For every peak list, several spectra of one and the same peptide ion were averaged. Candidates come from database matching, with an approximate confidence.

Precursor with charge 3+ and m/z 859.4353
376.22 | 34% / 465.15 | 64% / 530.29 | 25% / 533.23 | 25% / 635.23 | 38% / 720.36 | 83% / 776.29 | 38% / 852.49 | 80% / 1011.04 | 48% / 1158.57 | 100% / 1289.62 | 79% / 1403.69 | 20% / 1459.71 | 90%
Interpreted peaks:
376.22: y3
720.36: y7
1158.57: y11
1289.62: y12
1459.71: y14
635.23: b12-H2O++
530.29: y5-H2O or y15+++
Call: VIN(deam)DN(deam)FGIIEGLMTTVHATTATQK (60%)

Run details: organism=Escherichia coli. Fragmentation was carried out by HCD. Fragments were measured at unit resolution, so match them within 0.5 m/z.